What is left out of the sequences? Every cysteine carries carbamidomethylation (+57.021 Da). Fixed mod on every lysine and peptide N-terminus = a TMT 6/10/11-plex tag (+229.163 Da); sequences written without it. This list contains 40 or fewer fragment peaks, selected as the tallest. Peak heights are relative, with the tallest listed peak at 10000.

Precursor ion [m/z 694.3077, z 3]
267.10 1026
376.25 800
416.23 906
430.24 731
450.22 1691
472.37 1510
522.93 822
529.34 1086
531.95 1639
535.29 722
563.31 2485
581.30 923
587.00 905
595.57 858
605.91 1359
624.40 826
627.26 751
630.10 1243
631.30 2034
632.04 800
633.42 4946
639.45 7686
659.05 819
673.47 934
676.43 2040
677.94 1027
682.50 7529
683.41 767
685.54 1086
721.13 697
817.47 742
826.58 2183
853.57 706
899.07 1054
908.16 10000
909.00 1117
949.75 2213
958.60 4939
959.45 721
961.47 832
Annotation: 267.10 (y2 +TF), 673.47 (y5 +DQY), 961.47 (b7), 531.95 (b8++ +T), 631.30 (b10++ +QA), 826.58 (b13++ +M(+15.99)DQ), 908.16 (b14++ +Y), 958.60 (b15++ +T), 522.93 (b8-H2O++), 587.00 (b9-H2O++), 817.47 (b13-H2O++), 899.07 (b14-H2O++)
Match: DLCGQSATQAM(+15.99)DQYTF, fairly confident
Calculated mass: 2079.9080 Da; Mass error: -3.3 ppm; Cleavages seen: 7 of 15; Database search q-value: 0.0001; From protein: Vitamin D-binding protein (Gc, P04276); Species: Rattus norvegicus; Termini: one end was not made by the enzyme

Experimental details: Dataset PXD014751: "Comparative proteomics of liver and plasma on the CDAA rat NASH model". In terms of species, the sample is from Rattus norvegicus. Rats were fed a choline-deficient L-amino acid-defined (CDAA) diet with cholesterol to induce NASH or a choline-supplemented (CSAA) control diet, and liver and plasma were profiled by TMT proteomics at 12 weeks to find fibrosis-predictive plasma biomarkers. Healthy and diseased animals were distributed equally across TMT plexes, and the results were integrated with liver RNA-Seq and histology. Conditions of this sample: strain: Han Wistar (RjHan:WI); time: 12 weeks on diet; diet: CDAA and CSAA animals mixed in one TMT plex. Enzyme used for proteolysis: trypsin. Instrument = Orbitrap Fusion Lumos; fragmentation = CID. Fragments were measured at unit resolution, so match them within 0.5 m/z.